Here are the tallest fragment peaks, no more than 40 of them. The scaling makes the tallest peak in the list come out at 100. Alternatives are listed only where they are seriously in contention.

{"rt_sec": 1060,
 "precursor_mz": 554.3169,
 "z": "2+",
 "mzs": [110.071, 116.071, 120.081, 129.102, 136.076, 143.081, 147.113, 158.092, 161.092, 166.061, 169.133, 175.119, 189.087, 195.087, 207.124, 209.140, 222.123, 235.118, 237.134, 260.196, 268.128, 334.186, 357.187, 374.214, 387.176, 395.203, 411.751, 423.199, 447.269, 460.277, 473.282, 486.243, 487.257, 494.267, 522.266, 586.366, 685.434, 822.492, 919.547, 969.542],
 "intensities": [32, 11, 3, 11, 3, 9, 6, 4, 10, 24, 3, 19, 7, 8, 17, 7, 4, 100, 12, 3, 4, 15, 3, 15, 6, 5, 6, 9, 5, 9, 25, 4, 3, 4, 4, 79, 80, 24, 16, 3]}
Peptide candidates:
  STPHVIVGAAR | 0.99
Calculated mass: 1106.6196 Da
Mass error: -0.4 ppm
Share of listed intensity explained: 84%
Cleavages seen: 7 of 10
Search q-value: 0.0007
Observed mass: 1106.619 Da
Residues whose order the peaks leave open: S1-T2, G8-A10
Peak labels: 110.071: H immonium, 143.081: AA internal, 158.092: y1-NH3, 161.092: a2, 175.119: y1, 189.087: b2, 207.124: PH-CO internal, 209.140: HV-CO internal, 235.118: PH internal, 237.134: HV internal, 268.128: b3-H2O, 334.186: PHV internal, 357.187: y4-NH3, 374.214: y4, 395.203: a4, 411.751: y8++, 423.199: b4, 447.269: PHVI internal, 460.277: y9++, 473.282: y5, 522.266: b5, 586.366: y6, 685.434: y7, 822.492: y8, 919.547: y9

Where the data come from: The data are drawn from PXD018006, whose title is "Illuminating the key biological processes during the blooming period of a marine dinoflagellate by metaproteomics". The sample derives from Prorocentrum donghaiense. Conditions of this sample: material: cells (field phytoplankton); setting: coastal sea, dinoflagellate bloom area; extract: tryptic peptides, high-pH reversed-phase fraction. The enzyme used for digestion was trypsin. MS instrument: Q Exactive HF | fragmentation: HCD.